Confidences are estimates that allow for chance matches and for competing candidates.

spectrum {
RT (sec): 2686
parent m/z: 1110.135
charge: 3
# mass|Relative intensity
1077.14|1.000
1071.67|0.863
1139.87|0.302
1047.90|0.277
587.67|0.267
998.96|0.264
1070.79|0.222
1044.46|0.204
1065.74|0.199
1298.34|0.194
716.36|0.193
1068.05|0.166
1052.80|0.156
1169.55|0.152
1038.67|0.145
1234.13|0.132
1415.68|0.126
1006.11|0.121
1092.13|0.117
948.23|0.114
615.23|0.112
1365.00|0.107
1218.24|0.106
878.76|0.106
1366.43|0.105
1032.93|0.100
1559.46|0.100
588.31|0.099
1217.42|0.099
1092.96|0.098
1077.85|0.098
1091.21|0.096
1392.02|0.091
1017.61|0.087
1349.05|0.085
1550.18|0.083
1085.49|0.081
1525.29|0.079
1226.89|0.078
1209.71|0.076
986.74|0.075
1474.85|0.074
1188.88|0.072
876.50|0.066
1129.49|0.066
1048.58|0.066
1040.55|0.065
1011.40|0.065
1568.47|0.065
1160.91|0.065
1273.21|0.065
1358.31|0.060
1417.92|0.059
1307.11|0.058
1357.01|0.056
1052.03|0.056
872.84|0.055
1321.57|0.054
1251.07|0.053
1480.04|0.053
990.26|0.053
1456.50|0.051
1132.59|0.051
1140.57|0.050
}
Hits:
- QGLAETSS(+79.97)PVAIS(+79.97)LRSDGS(+79.97)ENLC(+57.02)TPQQSR (confidence 45%)
- QGLAETSS(+79.97)PVAIS(+79.97)LRS(+79.97)DGSENLC(+57.02)TPQQSR (confidence 20%)
- QGLAETSS(+79.97)PVAISLRS(+79.97)DGS(+79.97)ENLC(+57.02)TPQQSR (confidence 10%)
- something else (confidence 25%)
These differ only in where the modification sits.
Neutral mass: 3327.383 Da
Peak labels (top candidate):
- 615.23: y5
- 716.36: y6
- 876.50: y7
- 998.96: y17-H3PO4²⁺
- 1047.90: y17²⁺
- 1077.14: p-H3PO4³⁺
- 1085.49: y9-H2O
- 1091.21: y19-H3PO4²⁺
- 1139.87: y19²⁺
- 1217.42: b12-NH3
- 1226.89: b22²⁺
- 1307.11: b23²⁺
- 1321.57: y22²⁺
- 1357.01: b25-H3PO4²⁺
- 1365.00: y23²⁺
- 1366.43: y24-H3PO4²⁺
- 1415.68: y24²⁺
- 1456.50: y12
- 1480.04: y25²⁺

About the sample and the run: Taxon: Mus musculus. The peptides come from proteins digested with trypsin. The instrument in this experiment was LTQ Orbitrap; ions were fragmented by CID. The fragment scans are low resolution (about ±0.5 m/z).